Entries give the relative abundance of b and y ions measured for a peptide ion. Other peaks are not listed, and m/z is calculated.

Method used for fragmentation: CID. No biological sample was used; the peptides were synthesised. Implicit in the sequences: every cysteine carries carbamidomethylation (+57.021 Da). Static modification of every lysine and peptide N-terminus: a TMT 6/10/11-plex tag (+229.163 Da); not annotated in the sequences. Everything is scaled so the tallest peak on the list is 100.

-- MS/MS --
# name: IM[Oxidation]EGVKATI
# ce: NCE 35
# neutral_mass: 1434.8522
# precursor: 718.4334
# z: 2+
mass/charge|abundance|ion
1132.680|1|b6+
1093.612|31|y8+
946.577|22|y7+
817.534|60|y6+
775.422|12|b5+
760.513|6|y5+
676.354|9|b4+
661.445|97|y4+
652.886|100|b8++
619.332|29|b3+
602.362|64|b7++
566.844|51|b6++
547.310|2|y8++
490.290|8|b2+
473.792|3|y7++
343.254|37|b1+
331.226|1|y4++

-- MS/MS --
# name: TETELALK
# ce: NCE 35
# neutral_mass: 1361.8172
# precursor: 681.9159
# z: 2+
mass/charge|abundance|ion
1032.614|36|y7+
987.556|61|b7+
903.571|79|y6+
874.472|100|b6+
803.435|83|b5+
802.524|37|y5+
690.351|71|b4+
561.308|49|b3+
560.397|79|y3+
516.811|9|y7++
489.360|68|y2+
460.260|65|b2+
376.276|86|y1+
331.218|23|b1+

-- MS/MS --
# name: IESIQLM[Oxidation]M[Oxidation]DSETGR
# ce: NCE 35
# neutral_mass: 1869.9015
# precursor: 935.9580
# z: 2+
mass/charge|abundance|ion
1538.728|11|b11+
1528.662|6|y13+
1399.619|11|y12+
1322.653|44|b9+
1199.503|11|y10+
1071.445|11|y9+
1060.591|11|b7+
958.360|6|y8+
913.556|22|b6+
811.325|6|y7+
800.472|22|b5+
672.413|22|b4+
664.290|6|y6+
559.329|11|b3+
549.263|100|y5+
472.297|22|b2+
343.254|11|b1+
333.188|17|y3+

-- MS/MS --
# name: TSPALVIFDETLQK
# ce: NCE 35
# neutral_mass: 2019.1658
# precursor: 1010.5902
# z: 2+
mass/charge|abundance|ion
1689.962|20|y13+
1644.905|15|b13+
1602.930|51|y12+
1516.846|8|b12+
1505.878|6|y11+
1434.841|18|y10+
1403.762|12|b11+
1321.756|52|y9+
1302.714|19|b10+
1222.688|100|y8+
1173.672|72|b9+
1109.604|81|y7+
1058.645|19|b8+
962.536|43|y6+
911.576|56|b7+
847.509|91|y5+
801.969|1|y12++
798.492|97|b6+
718.466|31|y4+
717.924|2|y10++
699.424|83|b5+
617.418|18|y3+
586.340|42|b4+
515.303|1|b3+
504.334|25|y2+
418.250|31|b2+
376.276|25|y1+
331.218|12|b1+

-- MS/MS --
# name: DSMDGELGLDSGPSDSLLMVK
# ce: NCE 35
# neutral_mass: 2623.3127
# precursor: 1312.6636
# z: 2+
mass/charge|abundance|ion
1947.031|31|y17+
1905.859|4|b17+
1890.009|2|y16+
1792.774|2|b16+
1760.967|9|y15+
1705.742|19|b15+
1647.882|14|y14+
1590.715|3|b14+
1477.777|19|y12+
1406.631|7|b12+
1362.750|74|y11+
1349.609|8|b11+
1275.718|23|y10+
1262.577|100|b10+
1218.697|22|y9+
1147.550|17|b9+
1140.569|2|y20++
1121.644|5|y8+
1034.466|12|b8+
977.445|17|b7+
945.508|1|y16++
919.585|48|y6+
864.361|27|b6+
832.553|5|y5+
824.445|1|y14++
735.318|2|b5+
719.469|11|y4+
678.297|66|b4+
606.385|9|y3+
563.270|7|b3+
475.344|4|y2+
432.229|4|b2+
376.276|8|y1+

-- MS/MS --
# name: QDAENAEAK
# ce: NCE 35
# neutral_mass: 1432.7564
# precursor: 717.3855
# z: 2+
mass/charge|abundance|ion
1076.542|40|y8+
1058.495|23|b8+
987.458|55|b7+
961.515|90|y7+
890.478|22|y6+
858.415|19|b6+
787.378|21|b5+
761.435|36|y5+
673.335|66|b4+
647.393|27|y4+
576.355|17|y3+
544.293|14|b3+
481.261|1|y7++
473.256|100|b2+
447.313|52|y2+
445.743|1|y6++
376.276|37|y1+
358.229|22|b1+

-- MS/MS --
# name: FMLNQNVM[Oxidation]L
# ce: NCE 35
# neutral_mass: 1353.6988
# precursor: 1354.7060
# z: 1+
mass/charge|abundance|ion
1223.611|52|b8+
1076.576|100|b7+
978.475|6|y8+
977.508|39|b6+
863.465|27|b5+
735.406|16|b4+
621.363|12|b3+
508.279|8|b2+

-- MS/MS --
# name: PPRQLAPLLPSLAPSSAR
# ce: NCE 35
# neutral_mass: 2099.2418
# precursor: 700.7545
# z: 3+
mass/charge|abundance|ion
1215.777|19|b9+
1208.700|6|y12+
1111.647|2|y11+
1102.693|11|b8+
998.563|8|y10+
963.572|7|b17++
928.054|3|b16++
892.557|12|b6+
887.520|12|y17++
885.479|100|y9+
884.538|2|b15++
841.022|2|b14++
838.994|2|y16++
821.519|4|b5+
792.495|27|b13++
788.426|15|y8+
756.977|7|b12++
708.435|1|b4+
656.919|7|b10++
640.372|3|y13++
608.392|56|b9++
604.854|3|y12++
588.310|22|y6+
580.377|2|b3+
551.850|67|b8++
517.273|31|y5+
499.785|4|y10++
495.308|26|b7++
446.782|16|b6++
443.243|12|y9++
420.220|2|y4+
411.263|4|b5++
354.721|2|b4++
351.201|1|y7++
290.692|1|b3++

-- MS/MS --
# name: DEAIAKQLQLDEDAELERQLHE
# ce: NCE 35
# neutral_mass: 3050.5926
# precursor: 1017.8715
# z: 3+
mass/charge|abundance|ion
1928.038|1|b13+
1837.893|1|y15+
1724.809|3|y14+
1683.968|3|b11+
1596.750|4|y13+
1483.666|7|y12+
1455.857|1|b9+
1384.248|27|b20++
1368.639|25|y11+
1354.209|11|y21++
1327.799|10|b8+
1289.687|10|y20++
1263.676|7|b18++
1254.169|3|y19++
1239.596|10|y10+
1214.714|6|b7+
1197.627|10|y18++
1185.626|13|b17++
1162.108|4|y17++
1124.569|44|y9+
1121.104|7|b16++
1086.656|3|b6+
1064.562|21|b15++
1053.532|4|y8+
1000.041|20|b14++
983.479|3|y16++
964.522|100|b13++
924.490|13|y7+
919.450|14|y15++
907.009|11|b12++
862.908|3|y14++
842.488|83|b11++
811.406|6|y6+
798.879|3|y13++
784.974|11|b10++
742.337|4|y12++
729.398|10|b5+
728.432|35|b9++
684.823|3|y11++
682.363|11|y5+
664.403|17|b8++
658.361|7|b4+
607.861|17|b7++
562.788|1|y9++
545.277|10|b3+
543.832|6|b6++
527.270|1|y8++
474.240|11|b2+
345.197|11|b1+

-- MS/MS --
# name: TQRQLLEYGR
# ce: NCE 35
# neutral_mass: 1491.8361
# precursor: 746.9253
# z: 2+
mass/charge|abundance|ion
1318.732|26|b9+
1261.710|5|b8+
1162.633|2|y9+
1098.647|100|b7+
1034.574|2|y8+
969.604|11|b6+
878.473|17|y7+
856.520|6|b5+
750.414|4|y6+
659.869|33|b9++
637.330|8|y5+
631.359|18|b8++
615.378|14|b3+
581.820|5|y9++
549.827|32|b7++
524.246|8|y4+
517.791|1|y8++
485.306|3|b6++
459.276|5|b2+
428.764|5|b5++
395.204|89|y3+
331.218|3|b1+
232.140|1|y2+

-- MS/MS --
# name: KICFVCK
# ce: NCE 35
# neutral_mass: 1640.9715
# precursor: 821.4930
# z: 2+
mass/charge|abundance|ion
1266.710|27|b6+
1106.680|53|b5+
1055.558|92|y6+
1007.611|31|b4+
942.474|67|y5+
860.543|11|b3+
782.443|27|y4+
700.512|69|b2+
635.375|28|y3+
633.859|8|b6++
587.428|100|b1+
553.843|7|b5++
536.306|62|y2+
504.309|5|b4++
471.741|1|y5++
376.276|36|y1+

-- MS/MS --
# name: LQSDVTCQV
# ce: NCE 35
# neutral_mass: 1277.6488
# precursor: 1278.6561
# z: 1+
mass/charge|abundance|ion
1161.577|84|b8+
1033.519|32|b7+
936.409|3|y8+
873.488|41|b6+
772.440|55|b5+
673.372|100|b4+
558.345|7|b3+
471.313|14|b2+

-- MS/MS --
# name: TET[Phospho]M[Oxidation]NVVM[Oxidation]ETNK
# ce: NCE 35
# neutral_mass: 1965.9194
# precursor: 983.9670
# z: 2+
mass/charge|abundance|ion
1591.658|3|b11+
1477.615|2|b10+
1376.568|4|b9+
1326.660|16|y9+
1247.525|5|b8+
1179.624|12|y8+
1100.490|17|b7+
1065.581|9|y7+
1001.421|23|b6+
966.513|98|y6+
902.353|100|b5+
867.444|28|y5+
818.862|1|y11++
788.310|4|b4+
720.409|14|y4+
641.274|11|b3+
591.366|35|y3+
590.316|1|y8++
533.294|2|y7++
490.319|14|y2+
483.760|2|y6++
460.260|29|b2+
376.276|21|y1+
331.218|8|b1+

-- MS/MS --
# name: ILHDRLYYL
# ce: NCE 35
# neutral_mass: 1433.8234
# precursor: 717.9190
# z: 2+
mass/charge|abundance|ion
1140.673|3|b7+
1092.584|29|y8+
979.500|19|y7+
977.609|2|b6+
842.441|7|y6+
727.414|42|y5+
708.424|71|b4+
652.372|100|b8++
593.397|7|b3+
571.313|18|y4+
570.840|27|b7++
490.253|3|y7++
489.308|8|b6++
458.229|11|y3+
456.338|15|b2+
432.766|18|b5++
354.716|2|b4++
343.254|20|b1+
295.165|3|y2+